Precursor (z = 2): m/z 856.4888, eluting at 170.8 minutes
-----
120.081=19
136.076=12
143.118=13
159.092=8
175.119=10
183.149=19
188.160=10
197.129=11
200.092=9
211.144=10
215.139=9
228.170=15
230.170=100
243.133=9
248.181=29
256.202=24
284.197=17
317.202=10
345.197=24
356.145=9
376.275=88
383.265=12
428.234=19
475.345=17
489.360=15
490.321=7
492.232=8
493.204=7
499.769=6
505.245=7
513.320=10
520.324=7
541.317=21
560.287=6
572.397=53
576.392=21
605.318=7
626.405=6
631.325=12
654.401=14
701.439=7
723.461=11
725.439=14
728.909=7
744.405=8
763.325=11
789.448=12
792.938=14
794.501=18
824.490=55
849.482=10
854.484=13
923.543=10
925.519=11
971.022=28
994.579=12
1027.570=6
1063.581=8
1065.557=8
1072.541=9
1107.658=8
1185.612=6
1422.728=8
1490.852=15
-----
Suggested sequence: [+229.1629]-DM[+15.9949]LLAEAFSLK[+229.1629] [0.99]
Modified residues: a TMT 6/10/11-plex tag on the N-terminus, oxidation on M2 and a TMT 6/10/11-plex tag on K11 | Formula: C72[13C]8H132N14[15N]2O22S | Calculated mass: 1710.9632 Da | Mass error: -0.1 ppm | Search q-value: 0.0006 | Source protein: Unconventional myosin-XVIIIa (MYO18A, Q92614) | Protein positions: 1489-1499 | Species: Homo sapiens | Order not shown by the fragments: none
Assignments: tag ion (230.170) | y1 (376.275) | precursor-64^2 (824.490) | b1 (345.197) | b3-64 (541.317) | y3 (576.392) | b2-64 (428.234) | imm F (120.081) | y5 (794.501) | y2 (489.360) | b4-64 (654.401) | b5-64 (725.439) | b6-64 (854.484) | y7 (994.579) | b5 (789.448) | b7-64 (925.519) | y4 (723.461) | y6 (923.543) | a1 (317.202) | y8 (1107.658) | b2 (492.232) | b3 (605.318)

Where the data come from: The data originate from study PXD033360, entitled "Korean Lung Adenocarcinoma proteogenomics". The origin of the sample is Homo sapiens. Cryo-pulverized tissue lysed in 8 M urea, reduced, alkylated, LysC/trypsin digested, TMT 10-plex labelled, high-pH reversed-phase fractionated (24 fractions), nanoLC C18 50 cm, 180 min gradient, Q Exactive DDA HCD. Sample conditions: material: lung tissue; clinical group: never-smoker lung adenocarcinoma without EGFR or ALK alteration; extract: tryptic peptides, high-pH reversed-phase fraction, global proteome; fraction: 9. Enzymatic digestion was performed using trypsin. Which instrument and fragmentation? Q Exactive and HCD.